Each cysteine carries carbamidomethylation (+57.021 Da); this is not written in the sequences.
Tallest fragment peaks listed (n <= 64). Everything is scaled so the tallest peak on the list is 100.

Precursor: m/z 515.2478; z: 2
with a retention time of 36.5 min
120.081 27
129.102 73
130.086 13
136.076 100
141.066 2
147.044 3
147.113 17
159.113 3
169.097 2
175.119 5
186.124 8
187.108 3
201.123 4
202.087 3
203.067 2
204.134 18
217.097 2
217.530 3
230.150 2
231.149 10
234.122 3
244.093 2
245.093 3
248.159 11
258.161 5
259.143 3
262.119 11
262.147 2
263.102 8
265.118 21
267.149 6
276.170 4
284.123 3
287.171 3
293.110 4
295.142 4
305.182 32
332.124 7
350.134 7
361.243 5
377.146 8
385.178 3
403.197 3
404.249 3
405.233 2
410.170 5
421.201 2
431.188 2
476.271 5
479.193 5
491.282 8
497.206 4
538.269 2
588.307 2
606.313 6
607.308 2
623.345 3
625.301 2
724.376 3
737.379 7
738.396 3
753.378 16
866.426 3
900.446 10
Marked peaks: 147.113 y(1) +K, 248.159 y(2) +T, 361.243 y(3) +L, 476.271 y(4) +D, 623.345 y(5) +F, 737.379 y(6) +N, 866.426 y(7) +E, 293.110 b(2) +YE, 129.102 y(1)-H2O, 130.086 y(1)-NH3, 230.150 y(2)-H2O, 606.313 y(5)-NH3, 265.118 a(2), 234.122 internal-NF-CO, 244.093 internal-EN, 262.119 internal-NF, 263.102 internal-FD, 377.146 internal-NFD, 120.081 immonium F, 136.076 immonium Y
ID: YENFDLTK
Assignment confidence: 0.99
Chemical formula: C47H68N10O16
Mass error: -0.4 ppm
Matched intensity: 59%
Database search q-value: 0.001
Source protein: Beta-1,3(4)-glucanase LIC1 (PROFUN_02007, A0A2P6NB51)
Precursor neutral mass: 1028.481 Da
Order not fixed by the main ion series: none
Probable co-eluting peptide: KFFDSVTGK [z=2] - 204.134 y(2), 276.170 b(2), 305.182 y(3), 404.249 y(4), 491.282 y(5), 625.301 b(5), 753.378 y(7), 900.446 y(8)

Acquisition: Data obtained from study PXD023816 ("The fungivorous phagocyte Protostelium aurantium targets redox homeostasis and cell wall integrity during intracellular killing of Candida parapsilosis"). The study covers Lodderomyces parapsilosis and Planoprotostelium fungivorum. Experimental condition: material: amoeba trophozoite cytoplasmic granules; medium: 2 mM phosphate buffer with Candida parapsilosis as food; extract: 2% acetic acid extract of membrane pellet, 10 kDa concentrated. Digested with trypsin. Run on Q Exactive HF.